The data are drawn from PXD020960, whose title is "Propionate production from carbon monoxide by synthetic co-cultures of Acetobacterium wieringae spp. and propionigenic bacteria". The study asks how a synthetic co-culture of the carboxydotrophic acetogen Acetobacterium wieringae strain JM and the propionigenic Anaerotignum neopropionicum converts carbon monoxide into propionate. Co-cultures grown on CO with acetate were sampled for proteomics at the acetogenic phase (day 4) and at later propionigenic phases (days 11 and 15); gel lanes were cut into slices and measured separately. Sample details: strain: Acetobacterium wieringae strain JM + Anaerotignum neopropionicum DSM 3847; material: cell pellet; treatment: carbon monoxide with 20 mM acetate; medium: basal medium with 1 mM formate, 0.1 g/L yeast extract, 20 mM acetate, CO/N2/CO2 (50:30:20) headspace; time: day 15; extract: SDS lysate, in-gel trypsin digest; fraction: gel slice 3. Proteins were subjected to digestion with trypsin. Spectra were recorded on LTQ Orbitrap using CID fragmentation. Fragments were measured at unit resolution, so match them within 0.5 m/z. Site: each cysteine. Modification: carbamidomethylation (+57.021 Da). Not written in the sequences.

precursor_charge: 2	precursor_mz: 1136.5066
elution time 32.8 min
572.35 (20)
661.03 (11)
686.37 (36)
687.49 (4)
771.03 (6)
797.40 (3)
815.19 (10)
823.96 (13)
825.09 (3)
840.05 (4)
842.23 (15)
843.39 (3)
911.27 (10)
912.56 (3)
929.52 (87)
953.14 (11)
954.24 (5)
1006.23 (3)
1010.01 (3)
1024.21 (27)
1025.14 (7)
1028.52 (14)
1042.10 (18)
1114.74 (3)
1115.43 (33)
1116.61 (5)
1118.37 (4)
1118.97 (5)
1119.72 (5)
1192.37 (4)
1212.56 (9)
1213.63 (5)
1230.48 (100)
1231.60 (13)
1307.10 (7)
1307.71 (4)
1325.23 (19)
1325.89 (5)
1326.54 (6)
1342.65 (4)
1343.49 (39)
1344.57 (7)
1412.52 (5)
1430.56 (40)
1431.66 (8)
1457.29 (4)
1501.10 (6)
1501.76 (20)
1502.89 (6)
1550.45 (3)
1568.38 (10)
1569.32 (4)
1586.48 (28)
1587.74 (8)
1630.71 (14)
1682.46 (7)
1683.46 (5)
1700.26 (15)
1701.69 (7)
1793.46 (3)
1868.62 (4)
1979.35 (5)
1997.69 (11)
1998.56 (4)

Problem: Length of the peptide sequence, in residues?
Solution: 21 residues in total.

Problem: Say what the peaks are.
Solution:
| m/z | ion |
|---|---|
| 572.35 | y6 |
| 686.37 | y7 |
| 815.19 | y8 |
| 1028.52 | y10 |
| 1115.43 | y11 |
| 1230.48 | y12 |
| 1430.56 | y14 |
| 1501.76 | y15 |
| 1630.71 | y16 |
| 771.03 | b6 |
| 842.23 | b7 |
| 1042.10 | b9 |
| 1586.48 | b14 |
| 1868.62 | b17 |
| 1997.69 | b18 |
| 797.40 | y8-H2O |
| 1212.56 | y12-H2O |
| 1412.52 | y14-H2O |
| 911.27 | b8-H2O |
| 1024.21 | b9-H2O |
| 1568.38 | b14-H2O |
| 1682.46 | b15-H2O |
| 929.52 | y9 or b8 |
| 1343.49 | y13 or b12 |
| 687.49 | y7 13C |
| 843.39 | b7 13C |
| 1025.14 | b9-H2O 13C |
| 1116.61 | y11 13C |
| 1213.63 | y12-H2O 13C |
| 1231.60 | y12 13C |
| 1431.66 | y14 13C |
| 1502.89 | y15 13C |
| 1569.32 | b14-H2O 13C |
| 1998.56 | b18 13C |

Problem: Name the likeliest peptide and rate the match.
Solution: FMEAYEASIDSVNENPAEGAK
Assignment confidence: confident